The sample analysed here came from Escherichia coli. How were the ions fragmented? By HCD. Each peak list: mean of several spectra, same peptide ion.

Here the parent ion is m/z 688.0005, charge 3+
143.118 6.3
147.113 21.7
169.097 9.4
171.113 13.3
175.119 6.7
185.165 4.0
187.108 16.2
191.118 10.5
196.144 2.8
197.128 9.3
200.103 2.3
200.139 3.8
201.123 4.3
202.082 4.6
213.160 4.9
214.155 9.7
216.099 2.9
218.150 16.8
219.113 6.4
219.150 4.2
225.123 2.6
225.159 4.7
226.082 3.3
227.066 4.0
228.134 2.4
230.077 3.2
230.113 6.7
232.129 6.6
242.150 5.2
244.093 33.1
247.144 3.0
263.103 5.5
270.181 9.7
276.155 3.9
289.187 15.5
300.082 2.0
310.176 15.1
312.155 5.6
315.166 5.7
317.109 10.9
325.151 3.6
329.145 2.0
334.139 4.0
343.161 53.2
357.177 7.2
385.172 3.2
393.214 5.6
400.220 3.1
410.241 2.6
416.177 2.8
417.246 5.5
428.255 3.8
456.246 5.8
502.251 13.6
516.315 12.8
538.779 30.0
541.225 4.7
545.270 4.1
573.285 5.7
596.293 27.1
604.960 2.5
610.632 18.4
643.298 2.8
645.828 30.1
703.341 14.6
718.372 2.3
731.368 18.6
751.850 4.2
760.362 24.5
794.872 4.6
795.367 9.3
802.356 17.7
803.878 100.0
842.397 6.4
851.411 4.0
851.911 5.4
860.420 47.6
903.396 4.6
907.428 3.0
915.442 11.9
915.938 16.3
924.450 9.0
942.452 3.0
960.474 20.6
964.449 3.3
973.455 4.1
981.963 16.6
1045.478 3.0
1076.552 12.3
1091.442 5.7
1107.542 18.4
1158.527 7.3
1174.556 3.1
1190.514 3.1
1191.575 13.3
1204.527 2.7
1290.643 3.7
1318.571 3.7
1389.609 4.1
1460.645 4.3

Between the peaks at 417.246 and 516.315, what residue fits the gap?
Gap: 99.069 | Match: valine (V) | Residue mass: 99.068

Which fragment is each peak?
mz,ion
147.113,y1 +K
218.150,y2 +A
289.187,y3 +A
417.246,y4 +Q
516.315,y5 +V
718.372,y7 +SD
1076.552,y10 +AMR
538.779,y10^2
1191.575,y11 +N[Deamidated]
596.293,y11^2
1290.643,y12 +V
645.828,y12^2
703.341,y13^2 +D
760.362,y14^2 +N
803.878,y15^2 +S
860.420,y16^2 +L
924.450,y17^2 +Q
981.963,y18^2 +D
343.161,b3 +VDQ
456.246,b4 +L
200.139,y2-H2O
201.123,y2-NH3
400.220,y4-NH3
1174.556,y11-NH3
751.850,y14-NH3^2
794.872,y15-H2O^2
795.367,y15-NH3^2
851.411,y16-H2O^2
851.911,y16-NH3^2
915.442,y17-H2O^2
915.938,y17-NH3^2
973.455,y18-NH3^2
325.151,b3-H2O
187.108,a2
315.166,a3
428.255,a4
200.103,int QA
202.082,int SN
214.155,int QL-CO
216.099,int DQ-CO
228.134,int VQ
230.077,int ND
242.150,int QL
244.093,int DQ
317.109,int SND
329.145,int NDV
357.177,int DQL
416.177,int SNDV
219.150,y2+i

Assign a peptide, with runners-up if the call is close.
1) VDQLSNDVN[Deamidated]AMRSDVQAAK - firm, 99%

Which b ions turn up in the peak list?
b3 and b4.

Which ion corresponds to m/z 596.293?
Peak at m/z 596.293, assigned y11^2: the last 11 residues (NAMRSDVQAAK), charge 2+.